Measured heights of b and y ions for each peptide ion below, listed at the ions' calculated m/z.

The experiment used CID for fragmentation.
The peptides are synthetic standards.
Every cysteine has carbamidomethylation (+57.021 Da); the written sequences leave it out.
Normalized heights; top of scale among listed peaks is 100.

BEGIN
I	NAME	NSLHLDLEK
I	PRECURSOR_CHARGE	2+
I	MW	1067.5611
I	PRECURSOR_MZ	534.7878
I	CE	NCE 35
n,mass/charge,I,Annotation
1,202.0822,8,b2
2,276.1554,4,y2
3,315.1663,19,b3
4,377.7083,19,y6^2
5,389.2395,34,y3
6,434.2504,40,y7^2
7,452.2252,19,b4
8,477.7664,26,y8^2
9,504.2664,19,y4
10,565.3093,9,b5
11,617.3505,40,y5
12,680.3362,36,b6
13,754.4094,100,y6
14,793.4203,9,b7
15,867.4935,26,y7
16,922.4629,26,b8
17,954.5255,4,y8
END

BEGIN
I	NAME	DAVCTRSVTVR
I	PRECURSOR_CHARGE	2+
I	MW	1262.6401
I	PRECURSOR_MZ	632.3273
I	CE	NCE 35
n,mass/charge,I,Annotation
1,286.1397,1,b3
2,375.2350,2,y3
3,409.7458,2,y7^2
4,474.3035,1,y4
5,489.7611,1,y8^2
6,539.2953,2,y9^2
7,561.3355,5,y5
8,574.8138,100,y10^2
9,703.3192,2,b6
10,889.4196,3,b8
11,990.4673,3,b9
12,1089.5358,8,b10
END

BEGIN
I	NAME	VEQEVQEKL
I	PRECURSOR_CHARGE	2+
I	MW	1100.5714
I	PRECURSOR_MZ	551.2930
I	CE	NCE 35
n,mass/charge,I,Annotation
1,229.1183,40,b2
2,259.1526,1,y4^2
3,260.1969,20,y2
4,357.1768,22,b3
5,389.2395,26,y3
6,437.2375,36,y7^2
7,485.7456,34,b8^2
8,486.2195,37,b4
9,501.7588,11,y8^2
10,517.2980,45,y4
11,585.2878,58,b5
12,616.3665,26,y5
13,713.3464,25,b6
14,745.4091,41,y6
15,842.3890,48,b7
16,873.4677,100,y7
17,970.4840,16,b8
18,1002.5102,6,y8
END

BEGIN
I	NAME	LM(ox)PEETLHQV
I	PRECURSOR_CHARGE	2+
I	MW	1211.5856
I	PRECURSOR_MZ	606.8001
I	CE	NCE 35
n,mass/charge,I,Annotation
1,261.1267,31,b2
2,383.2037,3,y3
3,476.7404,11,y8^2
4,496.2878,1,y4
5,548.2606,8,b9^2
6,550.2581,3,y9^2
7,597.3355,7,y5
8,726.3781,1,y6
9,830.3964,2,b7
10,952.4734,100,y8
11,967.4553,2,b8
END

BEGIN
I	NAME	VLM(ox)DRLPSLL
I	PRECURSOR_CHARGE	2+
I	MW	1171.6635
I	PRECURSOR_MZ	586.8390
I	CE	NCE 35
n,mass/charge,I,Annotation
1,213.1598,4,b2
2,245.1860,7,y2
3,332.2180,1,y3
4,360.1952,3,b3
5,407.2451,2,y7^2
6,421.2336,5,b7^2
7,429.2708,53,y4
8,464.7497,20,b8^2
9,475.2221,2,b4
10,480.7628,13,y8^2
11,521.2917,100,b9^2
12,537.3048,10,y9^2
13,542.3548,8,y5
14,631.3232,7,b5
15,698.4559,3,y6
16,744.4073,60,b6
17,813.4828,14,y7
18,841.4600,2,b7
19,928.4921,15,b8
20,960.5182,19,y8
21,1041.5762,7,b9
END

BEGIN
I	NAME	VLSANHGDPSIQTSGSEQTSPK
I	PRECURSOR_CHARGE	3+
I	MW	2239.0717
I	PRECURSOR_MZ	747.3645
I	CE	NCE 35
n,mass/charge,I,Annotation
1,244.1656,14,y2
2,280.6556,2,y5^2
3,331.1976,22,y3
4,432.2453,11,y4
5,460.7196,5,y9^2
6,489.7356,8,b10^2
7,511.2435,17,y10^2
8,546.2776,25,b11^2
9,560.3038,12,y5
10,575.2728,37,y11^2
11,610.3069,60,b12^2
12,622.3307,9,b6
13,631.8148,11,y12^2
14,660.8307,66,b13^2
15,675.3308,2,y13^2
16,689.3464,15,y6
17,704.3468,54,b14^2
18,723.8572,71,y14^2
19,732.8575,22,b15^2
20,776.3785,38,y7
21,794.3792,57,b8
22,833.4000,100,y8
23,840.8948,9,b17^2
24,878.4108,2,y17^2
25,891.4319,2,b9
26,904.9241,8,b18^2
27,920.4319,71,y9
28,955.4479,49,b19^2
29,978.4639,20,b10
30,998.9640,37,b20^2
31,1014.4669,26,y20^2
32,1021.4796,58,y10
33,1047.4904,5,b21^2
34,1091.5480,48,b11
35,1149.5382,28,y11
36,1219.6066,9,b12
37,1320.6543,3,b13
END

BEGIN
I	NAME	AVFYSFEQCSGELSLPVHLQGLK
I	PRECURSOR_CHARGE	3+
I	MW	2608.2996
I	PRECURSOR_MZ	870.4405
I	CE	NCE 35
n,mass/charge,I,Annotation
1,318.1812,4,b3
2,397.7478,1,y7^2
3,446.2742,7,y8^2
4,481.2445,3,b4
5,502.8162,2,y9^2
6,546.3322,3,y10^2
7,558.3610,1,y5
8,568.2766,3,b5
9,602.8743,1,y11^2
10,695.4199,4,y6
11,695.9062,2,y13^2
12,715.3450,2,b6
13,739.4223,8,y14^2
14,794.4883,1,y7
15,819.4376,19,y15^2
16,844.3876,4,b7
17,883.4669,9,y16^2
18,891.5411,13,y8
19,947.9882,35,y17^2
20,972.4462,3,b8
21,1004.6251,3,y9
22,1021.5224,51,y18^2
23,1065.0385,100,y19^2
24,1091.6571,3,y10
25,1132.4768,2,b9
26,1147.0515,51,b20^2
27,1204.7412,1,y11
28,1220.1042,36,y21^2
END

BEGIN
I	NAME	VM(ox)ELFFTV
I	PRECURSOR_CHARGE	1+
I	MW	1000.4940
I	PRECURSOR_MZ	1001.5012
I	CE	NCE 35
n,mass/charge,I,Annotation
1,376.1537,6,b3
2,489.2378,19,b4
3,513.2708,2,y4
4,626.3548,4,y5
5,636.3062,49,b5
6,755.3974,26,y6
7,783.3746,100,b6
8,884.4222,69,b7
9,902.4328,2,y7
END

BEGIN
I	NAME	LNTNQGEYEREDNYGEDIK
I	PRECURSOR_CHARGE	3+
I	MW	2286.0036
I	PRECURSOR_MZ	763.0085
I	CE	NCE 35
n,mass/charge,I,Annotation
1,228.1343,3,b2
2,260.1969,11,y2
3,329.1819,2,b3
4,375.2238,1,y3
5,443.2249,2,b4
6,561.2878,5,y5
7,571.2834,3,b5
8,619.7860,8,y10^2
9,684.3073,6,y11^2
10,724.3512,4,y6
11,725.3157,9,b12^2
12,765.8390,2,y12^2
13,830.3603,3,y13^2
14,838.3941,6,y7
15,858.8710,59,y14^2
16,863.8688,2,b14^2
17,892.3795,2,b15^2
18,922.9003,22,y15^2
19,953.4211,2,y8
20,956.9008,1,b16^2
21,979.9218,38,y16^2
22,1014.4143,19,b17^2
23,1030.4456,100,y17^2
24,1070.9563,2,b18^2
25,1082.4636,1,y9
26,1087.4670,14,y18^2
END

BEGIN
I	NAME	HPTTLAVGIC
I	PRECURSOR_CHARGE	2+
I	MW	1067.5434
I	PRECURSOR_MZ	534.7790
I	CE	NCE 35
n,mass/charge,I,Annotation
1,179.0485,37,y1
2,235.1190,2,b2
3,292.1326,6,y2
4,349.1540,59,y3
5,360.7056,2,b7^2
6,389.2163,4,b8^2
7,437.2143,2,b4
8,445.7584,14,b9^2
9,448.2224,21,y4
10,519.2595,9,y5
11,550.2984,6,b5
12,621.3355,24,b6
13,632.3436,2,y6
14,720.4039,94,b7
15,777.4254,15,b8
16,890.5094,100,b9
END

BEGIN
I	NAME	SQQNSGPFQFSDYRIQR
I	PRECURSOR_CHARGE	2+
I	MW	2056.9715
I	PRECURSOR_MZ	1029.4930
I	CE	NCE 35
n,mass/charge,I,Annotation
1,303.1775,1,y2
2,416.2616,5,y3
3,458.1994,2,b4
4,545.2314,2,b5
5,572.3627,2,y4
6,728.8702,4,y11^2
7,735.4260,100,y5
8,757.3810,10,y12^2
9,800.8970,11,y13^2
10,846.3741,3,b8
11,850.4530,3,y6
12,857.9185,7,y14^2
13,878.4079,2,b15^2
14,921.9478,6,y15^2
15,937.4850,2,y7
16,942.4372,1,b16^2
17,974.4326,4,b9
18,985.9770,6,y16^2
19,1084.5535,2,y8
20,1121.5011,4,b10
21,1208.5331,2,b11
22,1212.6119,2,y9
23,1323.5601,25,b12
24,1642.7245,4,b14
25,1755.8085,3,b15
26,1883.8671,9,b16
END

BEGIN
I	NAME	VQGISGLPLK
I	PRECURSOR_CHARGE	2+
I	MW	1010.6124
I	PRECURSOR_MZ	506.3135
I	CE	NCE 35
n,mass/charge,I,Annotation
1,228.1343,31,b2
2,260.1969,1,y2
3,285.1557,8,b3
4,357.2496,19,y3
5,392.7500,1,y8^2
6,398.2398,11,b4
7,456.7793,16,y9^2
8,470.3337,3,y4
9,485.2718,4,b5
10,527.3552,11,y5
11,542.2933,1,b6
12,614.3872,35,y6
13,655.3774,9,b7
14,727.4713,6,y7
15,784.4927,100,y8
16,865.5142,3,b9
17,912.5513,1,y9
END

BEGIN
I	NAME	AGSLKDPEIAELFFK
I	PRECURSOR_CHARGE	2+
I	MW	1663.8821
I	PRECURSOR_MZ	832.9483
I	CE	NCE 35
n,mass/charge,I,Annotation
1,294.1812,6,y2
2,329.1819,16,b4
3,399.7032,2,b8^2
4,434.2524,2,y7^2
5,441.2496,8,y3
6,456.2453,4,b9^2
7,457.2769,8,b5
8,491.7638,4,b10^2
9,547.3000,4,y9^2
10,554.3337,35,y4
11,556.2852,11,b11^2
12,572.3038,27,b6
13,604.8135,3,y10^2
14,612.8271,8,b12^2
15,668.8610,10,y11^2
16,669.3566,6,b7
17,683.3763,11,y5
18,686.3614,6,b13^2
19,725.4030,11,y12^2
20,754.4134,14,y6
21,759.8956,6,b14^2
22,768.9191,15,y13^2
23,797.4298,14,y14^2
24,798.3992,7,b8
25,867.4974,10,y7
26,911.4833,8,b9
27,982.5204,7,b10
28,996.5400,5,y8
29,1093.5928,100,y9
30,1111.5630,13,b11
31,1208.6198,61,y10
32,1224.6471,9,b12
33,1336.7147,11,y11
34,1371.7155,11,b13
35,1518.7838,8,b14
36,1536.8308,1,y13
END